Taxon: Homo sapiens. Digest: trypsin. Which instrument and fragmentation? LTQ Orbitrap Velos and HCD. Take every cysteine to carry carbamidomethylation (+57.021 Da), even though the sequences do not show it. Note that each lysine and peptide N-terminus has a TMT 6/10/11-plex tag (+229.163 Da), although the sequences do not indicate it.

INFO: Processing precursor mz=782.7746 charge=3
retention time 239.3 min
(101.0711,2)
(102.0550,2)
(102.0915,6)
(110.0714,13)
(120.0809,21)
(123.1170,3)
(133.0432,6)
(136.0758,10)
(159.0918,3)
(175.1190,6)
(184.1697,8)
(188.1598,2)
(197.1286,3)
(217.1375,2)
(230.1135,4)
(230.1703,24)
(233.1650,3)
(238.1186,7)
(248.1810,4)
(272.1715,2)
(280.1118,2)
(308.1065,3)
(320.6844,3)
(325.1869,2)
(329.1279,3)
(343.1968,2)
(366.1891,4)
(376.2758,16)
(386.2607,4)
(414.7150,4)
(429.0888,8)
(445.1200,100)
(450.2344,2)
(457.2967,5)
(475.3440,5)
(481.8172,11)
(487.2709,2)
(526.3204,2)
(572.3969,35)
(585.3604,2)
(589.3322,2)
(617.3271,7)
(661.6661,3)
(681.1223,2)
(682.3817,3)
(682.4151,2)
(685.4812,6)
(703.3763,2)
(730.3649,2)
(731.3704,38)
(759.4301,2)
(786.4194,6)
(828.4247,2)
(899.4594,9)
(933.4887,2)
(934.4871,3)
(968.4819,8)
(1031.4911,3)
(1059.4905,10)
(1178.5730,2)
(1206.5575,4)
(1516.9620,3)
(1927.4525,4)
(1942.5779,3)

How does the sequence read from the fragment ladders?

The precursor, m/z 782.7746 with charge state 3+, has neutral mass 2345.302 Da.

y ions read from the C-terminal end; the starting point is water plus a proton (19.018):
y1 376.2758: +357.2580 = K(+229.16)
y2 475.3440: +99.0682 = V
y3 572.3969: +97.0529 = P
y4 685.4812: +113.0843 = L/I
From the last y ion to the whole peptide (MH+): 1660.83 = a stretch that the mass alone does not identify

b series, N-terminal end first, starting from the mass of a proton (1.007):
b 386.2607: +385.2534 = a gap, perhaps R, or G + V, after taking off the terminal +229.16
b 457.2967: +71.0360 = A
b 617.3271: +160.0304 = C(+57.02)
b 731.3704: +114.0433 = N
b 828.4247: +97.0543 = P
b 899.4594: +71.0347 = A
b 1059.4905: +160.0311 = C(+57.02)
b 1206.5575: +147.0670 = F

Between the cleavages of b 1206.5575 and y 685.4812, by the precursor mass: 455.28 = a stretch that the mass alone does not identify

These steps get as far as <385.2534>ACNPACF<455.28>LPVK, leaving the gaps open. L = Leu or Ile.

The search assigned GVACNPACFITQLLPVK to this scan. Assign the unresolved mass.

385.2534: (tmt)-GV, 385.253 by calculation
455.28: ITQL, 455.274 by calculation
The peptide's calculated mass is 2345.301 Da.

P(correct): 99%
Marked peaks: immonium Q (101.0711), immonium F (120.0809), immonium C(cam) (133.0432), whole tag (230.1703), internal ITQ-H2O (325.1869), internal PAC (329.1279), internal ITQ (343.1968), y1 (376.2758), b2 (386.2607), b3 (457.2967), y2 (475.3440), y3 (572.3969), a4 (589.3322), b4 (617.3271), y4 (685.4812), a5 (703.3763), b5 (731.3704), b6 (828.4247), b7 (899.4594), a8 (1031.4911), b8 (1059.4905), b9 (1206.5575)